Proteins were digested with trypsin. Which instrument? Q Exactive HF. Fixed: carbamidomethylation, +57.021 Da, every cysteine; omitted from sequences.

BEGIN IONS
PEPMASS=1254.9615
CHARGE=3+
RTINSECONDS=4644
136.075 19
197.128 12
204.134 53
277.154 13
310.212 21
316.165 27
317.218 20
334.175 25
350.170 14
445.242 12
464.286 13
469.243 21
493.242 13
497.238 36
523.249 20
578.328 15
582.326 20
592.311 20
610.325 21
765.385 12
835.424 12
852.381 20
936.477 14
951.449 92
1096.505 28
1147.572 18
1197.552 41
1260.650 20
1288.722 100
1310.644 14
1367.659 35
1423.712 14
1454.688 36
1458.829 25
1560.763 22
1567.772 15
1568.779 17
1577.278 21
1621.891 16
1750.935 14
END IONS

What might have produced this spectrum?
FSVYIPPQAESQNVPVLYYLSGLTCTEQNFIGK (99%)

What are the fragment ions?
136.075 → imm Y
197.128 → int. VP
204.134 → y2
277.154 → int. YI
310.212 → int. PVL
316.165 → b3-H2O
317.218 → y3
334.175 → b3
350.170 → int. SVY
464.286 → y4
469.243 → a4
497.238 → b4
523.249 → int. PPQAE
578.328 → y5
582.326 → a5
592.311 → b5-H2O
610.325 → b5
835.424 → y7
936.477 → y8
1096.505 → y9
1197.552 → y10
1310.644 → y11
1367.659 → y12
1454.688 → y13
1560.763 → b14
1567.772 → y14
1568.779 → y14 M+1
1577.278 → y28++